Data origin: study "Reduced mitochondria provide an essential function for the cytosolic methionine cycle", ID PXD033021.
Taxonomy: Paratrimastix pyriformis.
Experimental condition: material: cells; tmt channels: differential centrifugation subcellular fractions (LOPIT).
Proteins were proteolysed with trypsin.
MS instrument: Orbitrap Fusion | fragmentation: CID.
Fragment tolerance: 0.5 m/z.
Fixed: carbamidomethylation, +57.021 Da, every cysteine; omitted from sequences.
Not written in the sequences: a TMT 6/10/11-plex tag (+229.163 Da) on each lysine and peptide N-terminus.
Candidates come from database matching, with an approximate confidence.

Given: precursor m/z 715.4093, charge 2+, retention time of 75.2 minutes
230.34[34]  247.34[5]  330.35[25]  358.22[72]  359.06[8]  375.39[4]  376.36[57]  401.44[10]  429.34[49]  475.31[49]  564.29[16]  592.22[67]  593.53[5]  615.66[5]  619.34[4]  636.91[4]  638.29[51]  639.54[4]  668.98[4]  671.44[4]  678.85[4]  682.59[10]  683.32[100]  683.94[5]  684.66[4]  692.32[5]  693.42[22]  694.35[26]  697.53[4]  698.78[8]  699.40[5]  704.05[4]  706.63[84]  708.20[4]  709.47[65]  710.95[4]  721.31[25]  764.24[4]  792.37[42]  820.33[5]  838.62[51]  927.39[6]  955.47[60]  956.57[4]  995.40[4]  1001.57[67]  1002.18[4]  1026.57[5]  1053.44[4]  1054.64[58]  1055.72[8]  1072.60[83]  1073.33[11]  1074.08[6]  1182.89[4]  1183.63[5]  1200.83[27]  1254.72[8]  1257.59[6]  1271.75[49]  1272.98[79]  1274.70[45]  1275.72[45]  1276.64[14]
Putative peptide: QAYEAYVK
Reliability: very high, 99%
PTMs: only the fixed ones
Elemental formula: C61[13C]8H106N12[15N]2O18
Calculated monoisotopic mass: 1428.8019 Da
Mass error: +1.5 ppm
Share of listed intensity explained: 63%
Peptide ends: one end was not made by the enzyme
Order taken from the database: none
Marked peaks: 330.35 is a(1), 358.22 is b(1), 359.06 is b(1) iso1, 376.36 is y(1), 401.44 is a(2), 429.34 is b(2), 475.31 is y(2), 564.29 is a(3), 592.22 is b(3), 638.29 is y(3), 692.32 is y(4)-NH3, 693.42 is a(4), 706.63 is precursor-H2O++, 709.47 is y(4), 721.31 is b(4), 792.37 is b(5), 820.33 is y(5)-H2O, 838.62 is y(5), 927.39 is a(6), 955.47 is b(6), 956.57 is b(6) iso1, 1001.57 is y(6), 1026.57 is a(7), 1054.64 is b(7), 1072.60 is y(7)